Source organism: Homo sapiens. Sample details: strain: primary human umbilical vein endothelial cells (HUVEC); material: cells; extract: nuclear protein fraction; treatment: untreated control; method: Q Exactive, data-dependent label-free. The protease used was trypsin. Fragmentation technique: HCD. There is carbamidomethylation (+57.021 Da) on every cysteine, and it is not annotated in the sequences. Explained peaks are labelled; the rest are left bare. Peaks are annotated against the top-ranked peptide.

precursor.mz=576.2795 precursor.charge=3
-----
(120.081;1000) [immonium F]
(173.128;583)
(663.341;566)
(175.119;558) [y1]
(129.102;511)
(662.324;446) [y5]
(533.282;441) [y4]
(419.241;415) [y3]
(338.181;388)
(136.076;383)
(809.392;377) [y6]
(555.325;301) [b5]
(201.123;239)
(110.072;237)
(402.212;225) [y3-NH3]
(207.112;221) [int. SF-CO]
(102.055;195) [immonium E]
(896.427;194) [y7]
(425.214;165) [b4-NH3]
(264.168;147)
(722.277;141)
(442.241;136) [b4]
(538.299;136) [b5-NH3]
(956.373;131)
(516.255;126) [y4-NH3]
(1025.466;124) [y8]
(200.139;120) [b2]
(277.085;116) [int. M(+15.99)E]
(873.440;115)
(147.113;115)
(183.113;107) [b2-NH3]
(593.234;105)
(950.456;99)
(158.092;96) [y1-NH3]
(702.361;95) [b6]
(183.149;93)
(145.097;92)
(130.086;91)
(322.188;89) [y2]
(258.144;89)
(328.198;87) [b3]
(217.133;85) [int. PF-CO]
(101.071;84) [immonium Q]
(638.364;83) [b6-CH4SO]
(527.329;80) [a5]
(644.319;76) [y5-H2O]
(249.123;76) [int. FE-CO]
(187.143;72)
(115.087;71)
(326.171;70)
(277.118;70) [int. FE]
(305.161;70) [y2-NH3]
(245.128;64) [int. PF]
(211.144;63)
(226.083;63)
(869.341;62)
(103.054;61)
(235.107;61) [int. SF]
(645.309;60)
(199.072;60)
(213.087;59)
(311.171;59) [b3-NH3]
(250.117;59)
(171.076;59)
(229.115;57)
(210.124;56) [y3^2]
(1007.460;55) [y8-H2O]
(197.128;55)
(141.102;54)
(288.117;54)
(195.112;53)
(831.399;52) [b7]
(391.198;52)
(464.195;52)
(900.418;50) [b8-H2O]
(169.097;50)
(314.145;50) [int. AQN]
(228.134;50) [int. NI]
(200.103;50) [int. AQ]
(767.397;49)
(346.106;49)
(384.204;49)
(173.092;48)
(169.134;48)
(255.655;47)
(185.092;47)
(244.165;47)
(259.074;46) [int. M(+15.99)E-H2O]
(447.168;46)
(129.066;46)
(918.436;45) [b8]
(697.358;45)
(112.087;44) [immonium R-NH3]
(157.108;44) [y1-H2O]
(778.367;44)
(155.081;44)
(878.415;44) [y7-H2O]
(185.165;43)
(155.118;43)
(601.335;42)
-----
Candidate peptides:
#1 KAQNIM(+15.99)ESFENPFR - 0.99
Mods: oxidation on M6 | Chemical formula: C75H115N21O24S | Theoretical neutral mass: 1725.8145 Da | Mass error: +1.3 ppm | Share of listed intensity explained: 54% | Cleavages seen: 12 of 13 | Protein: Exosome complex component 10 (EXOSC10, Q01780) | Species: Homo sapiens | Precursor neutral mass: 1725.817 Da